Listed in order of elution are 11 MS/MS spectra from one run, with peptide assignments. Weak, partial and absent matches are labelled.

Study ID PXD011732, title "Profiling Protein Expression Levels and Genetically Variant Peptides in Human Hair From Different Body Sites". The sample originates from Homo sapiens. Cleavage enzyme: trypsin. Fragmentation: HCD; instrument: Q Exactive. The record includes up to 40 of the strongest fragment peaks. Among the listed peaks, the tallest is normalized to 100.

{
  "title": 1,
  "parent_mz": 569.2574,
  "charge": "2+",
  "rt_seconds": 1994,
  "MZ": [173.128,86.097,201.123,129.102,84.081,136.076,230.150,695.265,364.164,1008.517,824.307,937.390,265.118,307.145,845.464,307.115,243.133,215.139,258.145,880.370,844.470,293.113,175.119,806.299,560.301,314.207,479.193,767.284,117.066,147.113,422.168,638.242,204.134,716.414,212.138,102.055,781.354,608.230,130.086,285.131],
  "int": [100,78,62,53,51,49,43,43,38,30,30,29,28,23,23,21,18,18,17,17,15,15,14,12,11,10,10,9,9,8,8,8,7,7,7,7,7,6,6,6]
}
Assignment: SLLESED(+57.02)C(+57.02)K
Chance of being right: 45%
Not ruled out: SLLESE(+57.02)DC(+57.02)K (prob. 30%); anything else (prob. 25%)
The doubt is over which residue is modified.
Precursor neutral mass: 1136.500 Da
Assigned peaks for the leading candidate: a(2) 173.128, Imm-L/I 86.097, b(2) 201.123, y(1)-H2O 129.102, Imm-K-NH3 84.081, y(5) 695.265, y(6) 824.307, y(7) 937.390, y(2) 307.145, internal LE 243.133, internal LE-CO 215.139, y(6)-H2O 806.299, b(3) 314.207, y(3) 479.193, y(1) 147.113, Imm-E 102.055, y(4) 608.230, y(1)-NH3 130.086

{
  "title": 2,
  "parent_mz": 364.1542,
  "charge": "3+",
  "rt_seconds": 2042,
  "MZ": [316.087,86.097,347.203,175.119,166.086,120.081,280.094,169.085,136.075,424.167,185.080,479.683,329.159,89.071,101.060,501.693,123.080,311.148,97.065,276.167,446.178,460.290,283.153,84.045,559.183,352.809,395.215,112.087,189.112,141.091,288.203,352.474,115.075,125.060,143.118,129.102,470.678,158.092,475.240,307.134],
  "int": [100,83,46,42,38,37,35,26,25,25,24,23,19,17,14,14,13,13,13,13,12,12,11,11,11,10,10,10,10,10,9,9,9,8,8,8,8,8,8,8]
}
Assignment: AQYDDIATR, carrying a calcium ion in place of two protons (+37.947 Da) at an undetermined site
Chance of being right: 90%
Precursor neutral mass: 1089.441 Da
Assigned peaks: Imm-L/I 86.097, y(3) 347.203, y(1) 175.119, Imm-Y 136.075, y(8)-NH3^2 501.693, y(2) 276.167, y(7)^2 446.178, y(4) 460.290, Imm-Q-NH3 84.045, Imm-R-NH3 112.087, y(1)-NH3 158.092, y(5)^2 307.134

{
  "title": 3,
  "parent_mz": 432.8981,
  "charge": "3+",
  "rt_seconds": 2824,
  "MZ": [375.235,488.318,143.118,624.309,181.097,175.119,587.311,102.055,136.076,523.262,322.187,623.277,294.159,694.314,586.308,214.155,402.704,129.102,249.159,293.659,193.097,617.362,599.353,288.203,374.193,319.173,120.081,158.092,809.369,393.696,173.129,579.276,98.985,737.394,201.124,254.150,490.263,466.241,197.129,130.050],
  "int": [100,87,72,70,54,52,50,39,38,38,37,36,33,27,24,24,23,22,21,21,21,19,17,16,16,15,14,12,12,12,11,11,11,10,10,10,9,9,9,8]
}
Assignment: (+57.02)-TKYETELSLR
Chance of being right: 45%
Not ruled out: TKYE(+57.02)TELSLR (prob. 15%); TK(+57.02)YETELSLR (prob. 15%); anything else (prob. 25%)
The doubt is over which residue is modified.
Precursor neutral mass: 1295.672 Da
Assigned peaks for the leading candidate: y(3) 375.235, y(4) 488.318, y(1) 175.119, Imm-E 102.055, Imm-Y 136.076, y(5) 617.362, y(5)-H2O 599.353, y(2) 288.203, y(1)-NH3 158.092, b(6) 809.369, b(4) 579.276

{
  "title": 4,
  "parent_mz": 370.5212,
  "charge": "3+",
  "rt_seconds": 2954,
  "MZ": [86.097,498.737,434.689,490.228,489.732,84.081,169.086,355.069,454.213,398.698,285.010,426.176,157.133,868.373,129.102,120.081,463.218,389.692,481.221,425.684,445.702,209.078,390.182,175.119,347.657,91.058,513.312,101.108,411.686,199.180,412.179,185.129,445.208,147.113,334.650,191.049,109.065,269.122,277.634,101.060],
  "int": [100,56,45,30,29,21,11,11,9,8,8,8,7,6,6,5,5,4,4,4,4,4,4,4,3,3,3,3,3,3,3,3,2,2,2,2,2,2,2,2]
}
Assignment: no peptide assigned
Precursor neutral mass: 1108.542 Da

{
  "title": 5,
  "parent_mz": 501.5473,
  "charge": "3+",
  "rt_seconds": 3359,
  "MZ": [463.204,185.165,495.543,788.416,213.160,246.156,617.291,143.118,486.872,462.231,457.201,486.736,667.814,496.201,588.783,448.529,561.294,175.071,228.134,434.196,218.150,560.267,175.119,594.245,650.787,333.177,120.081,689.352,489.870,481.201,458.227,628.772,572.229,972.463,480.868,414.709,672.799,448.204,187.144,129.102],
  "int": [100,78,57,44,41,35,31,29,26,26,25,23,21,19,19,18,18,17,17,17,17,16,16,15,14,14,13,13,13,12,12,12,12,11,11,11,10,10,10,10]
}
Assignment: DSLENTLTESEAR with a calcium ion in place of two protons (+37.947 Da); the site is not settled
Chance of being right: 40%
Not ruled out: anything else (prob. 60%)
Precursor neutral mass: 1501.620 Da
Assigned peaks: y(12)^3 463.204, precursor-H2O^3 495.543, y(2) 246.156, y(4) 462.231, a(2) 175.071, y(11)^3 434.196, y(1) 175.119, y(10)^2 594.245, y(11)^2 650.787

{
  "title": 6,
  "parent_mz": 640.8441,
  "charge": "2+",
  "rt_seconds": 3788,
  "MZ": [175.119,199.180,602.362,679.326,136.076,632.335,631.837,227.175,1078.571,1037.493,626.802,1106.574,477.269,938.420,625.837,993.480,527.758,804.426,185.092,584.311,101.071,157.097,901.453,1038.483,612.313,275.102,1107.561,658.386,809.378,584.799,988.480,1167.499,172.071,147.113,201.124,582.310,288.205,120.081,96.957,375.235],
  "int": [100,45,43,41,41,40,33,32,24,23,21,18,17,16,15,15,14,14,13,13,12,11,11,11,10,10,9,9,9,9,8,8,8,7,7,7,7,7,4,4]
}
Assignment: LLVESDINSIR with a sodium ion in place of a proton (+21.982 Da); the site is not settled
Chance of being right: 90%
Precursor neutral mass: 1279.674 Da
Assigned peaks: y(1) 175.119, a(2) 199.180, y(5) 602.362, b(6) 679.326, precursor-NH3^2 632.335, precursor-H2O^2 631.837, b(2) 227.175, a(10) 1078.571, y(9)-NH3 1037.493, b(10) 1106.574, b(4) 477.269, y(8)-NH3 938.420, b(9) 993.480, y(9)^2 527.758, y(7) 804.426, y(10)^2 584.311, internal SI 201.124, y(2) 288.205, y(3) 375.235

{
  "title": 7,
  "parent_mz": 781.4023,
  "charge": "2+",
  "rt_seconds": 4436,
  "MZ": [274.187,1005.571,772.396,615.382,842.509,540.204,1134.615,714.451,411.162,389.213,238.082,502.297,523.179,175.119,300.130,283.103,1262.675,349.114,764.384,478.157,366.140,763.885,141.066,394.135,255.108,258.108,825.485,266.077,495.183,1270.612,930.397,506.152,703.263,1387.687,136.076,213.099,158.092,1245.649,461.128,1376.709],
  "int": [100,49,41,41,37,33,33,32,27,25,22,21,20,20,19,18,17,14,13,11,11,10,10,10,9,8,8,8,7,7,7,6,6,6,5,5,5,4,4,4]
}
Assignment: (+57.02)-QNQEYQVLLDVR
Chance of being right: 50%
Not ruled out: anything else (prob. 50%)
Precursor neutral mass: 1560.790 Da
Assigned peaks: y(2) 274.187, y(8) 1005.571, precursor-H2O^2 772.396, y(5) 615.382, y(7) 842.509, b(4)-NH3 540.204, y(9) 1134.615, y(6) 714.451, b(3)-NH3 411.162, y(3) 389.213, y(4) 502.297, y(1) 175.119, b(2) 300.130, b(2)-NH3 283.103, y(10) 1262.675, internal QE 258.108, y(7)-NH3 825.485, b(10)-H2O 1270.612, b(7)-NH3 930.397, b(5)-NH3 703.263, b(11) 1387.687, Imm-Y 136.076, a(1) 158.092, y(10)-NH3 1245.649, y(11) 1376.709

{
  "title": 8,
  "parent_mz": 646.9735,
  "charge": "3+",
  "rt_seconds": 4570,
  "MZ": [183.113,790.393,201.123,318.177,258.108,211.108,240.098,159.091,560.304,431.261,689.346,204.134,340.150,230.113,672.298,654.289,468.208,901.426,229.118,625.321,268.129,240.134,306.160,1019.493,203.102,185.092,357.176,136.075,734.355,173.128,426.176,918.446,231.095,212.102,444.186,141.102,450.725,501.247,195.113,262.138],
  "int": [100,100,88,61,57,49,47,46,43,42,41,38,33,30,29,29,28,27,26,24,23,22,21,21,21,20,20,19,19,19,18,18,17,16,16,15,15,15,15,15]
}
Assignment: unidentified
Precursor neutral mass: 1937.899 Da

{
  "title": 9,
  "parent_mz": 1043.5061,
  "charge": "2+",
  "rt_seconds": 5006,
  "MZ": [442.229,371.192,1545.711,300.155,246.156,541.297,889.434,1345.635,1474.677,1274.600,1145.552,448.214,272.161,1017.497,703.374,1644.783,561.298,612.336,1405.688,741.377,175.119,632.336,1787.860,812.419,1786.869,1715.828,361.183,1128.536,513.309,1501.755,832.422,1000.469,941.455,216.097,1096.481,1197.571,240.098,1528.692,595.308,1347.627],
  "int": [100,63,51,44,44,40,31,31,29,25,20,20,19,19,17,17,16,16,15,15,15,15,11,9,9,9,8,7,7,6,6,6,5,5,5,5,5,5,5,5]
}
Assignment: (+57.02)-LEAAVAEAEQQGEAALSDAR
Chance of being right: 70%
Not ruled out: anything else (prob. 30%)
Precursor neutral mass: 2084.998 Da
Assigned peaks: b(4) 442.229, b(3) 371.192, y(15) 1545.711, b(2) 300.155, y(2) 246.156, b(5) 541.297, y(9) 889.434, y(13) 1345.635, y(14) 1474.677, y(12) 1274.600, y(11) 1145.552, y(4) 448.214, a(2) 272.161, y(10) 1017.497, y(7) 703.374, y(16) 1644.783, y(5) 561.298, b(6) 612.336, b(7) 741.377, y(1) 175.119, y(6) 632.336, y(18) iso1 1787.860, b(8) 812.419, y(18) 1786.869, y(17) 1715.828, y(3) 361.183, y(11)-NH3 1128.536, y(8) 832.422, y(10)-NH3 1000.469, b(9) 941.455, b(11) 1197.571, y(15)-NH3 1528.692

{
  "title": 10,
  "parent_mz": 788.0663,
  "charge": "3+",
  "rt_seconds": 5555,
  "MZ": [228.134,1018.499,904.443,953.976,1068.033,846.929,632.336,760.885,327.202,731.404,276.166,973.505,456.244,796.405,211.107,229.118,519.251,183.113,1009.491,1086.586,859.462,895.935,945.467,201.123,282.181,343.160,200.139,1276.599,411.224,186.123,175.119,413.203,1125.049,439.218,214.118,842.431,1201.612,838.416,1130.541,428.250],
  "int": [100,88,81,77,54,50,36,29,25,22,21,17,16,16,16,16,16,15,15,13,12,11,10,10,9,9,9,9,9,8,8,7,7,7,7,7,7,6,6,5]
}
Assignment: not identified
Precursor neutral mass: 2361.177 Da

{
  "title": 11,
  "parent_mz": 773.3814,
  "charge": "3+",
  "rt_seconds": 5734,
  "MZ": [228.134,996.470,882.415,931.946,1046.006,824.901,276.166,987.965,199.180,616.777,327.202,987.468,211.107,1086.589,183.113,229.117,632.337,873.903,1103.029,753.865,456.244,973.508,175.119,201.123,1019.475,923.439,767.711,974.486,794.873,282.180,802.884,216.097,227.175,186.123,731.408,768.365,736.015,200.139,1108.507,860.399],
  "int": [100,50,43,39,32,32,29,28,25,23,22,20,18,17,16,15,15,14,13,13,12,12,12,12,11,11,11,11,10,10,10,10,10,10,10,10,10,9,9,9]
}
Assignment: no peptide assigned
Precursor neutral mass: 2317.122 Da